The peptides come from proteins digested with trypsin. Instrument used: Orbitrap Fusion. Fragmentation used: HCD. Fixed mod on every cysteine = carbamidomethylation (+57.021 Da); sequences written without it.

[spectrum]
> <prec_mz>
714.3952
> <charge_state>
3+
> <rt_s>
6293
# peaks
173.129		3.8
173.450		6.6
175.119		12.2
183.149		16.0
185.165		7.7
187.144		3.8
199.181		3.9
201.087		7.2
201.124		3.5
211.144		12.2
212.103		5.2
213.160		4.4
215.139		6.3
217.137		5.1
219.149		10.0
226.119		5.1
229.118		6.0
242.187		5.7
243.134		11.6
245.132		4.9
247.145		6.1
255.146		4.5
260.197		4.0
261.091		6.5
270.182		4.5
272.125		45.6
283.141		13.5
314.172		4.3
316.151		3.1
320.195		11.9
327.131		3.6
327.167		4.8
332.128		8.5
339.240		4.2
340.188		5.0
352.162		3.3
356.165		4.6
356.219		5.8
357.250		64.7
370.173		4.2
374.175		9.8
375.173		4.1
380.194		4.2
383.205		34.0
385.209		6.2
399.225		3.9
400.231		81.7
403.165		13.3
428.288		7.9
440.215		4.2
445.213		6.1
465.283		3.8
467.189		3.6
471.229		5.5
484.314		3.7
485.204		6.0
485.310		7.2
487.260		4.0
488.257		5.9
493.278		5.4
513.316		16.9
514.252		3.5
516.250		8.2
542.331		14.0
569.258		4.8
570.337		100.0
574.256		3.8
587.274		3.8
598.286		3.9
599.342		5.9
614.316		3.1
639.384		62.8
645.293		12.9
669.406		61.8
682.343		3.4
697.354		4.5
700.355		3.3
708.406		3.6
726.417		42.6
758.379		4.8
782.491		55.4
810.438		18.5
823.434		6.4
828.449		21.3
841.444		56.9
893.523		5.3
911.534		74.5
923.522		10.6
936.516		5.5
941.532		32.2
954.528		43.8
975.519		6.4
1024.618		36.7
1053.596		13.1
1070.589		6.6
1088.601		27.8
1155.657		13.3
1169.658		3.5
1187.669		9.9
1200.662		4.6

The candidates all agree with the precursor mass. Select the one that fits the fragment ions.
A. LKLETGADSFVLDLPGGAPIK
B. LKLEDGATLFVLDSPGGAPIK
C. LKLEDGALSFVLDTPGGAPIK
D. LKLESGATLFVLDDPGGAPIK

Answer: B

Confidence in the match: 0.90
Fragment assignments:
y3 357.250
y7 639.384
y9 841.444
y10 954.528
y8 726.417
b9 941.532
b10 1088.601
b8 828.449
b8-H2O 810.438
y6 542.331
internal PGGA 283.141
y11 1053.596
y7++ 320.195
b9-H2O 923.522
b11 1187.669
y4 428.288
y5 485.310
b10-H2O 1070.589
y9-H2O 823.434
b5 599.342
b2 242.187
y10-H2O 936.516
internal PGGAPI 493.278
internal PGG 212.103
internal GAP 226.119
y12 1200.662
y3-H2O 339.240
internal PGGAP 380.194
y2 260.197
b4 484.314
b11-H2O 1169.658
internal LDS 316.151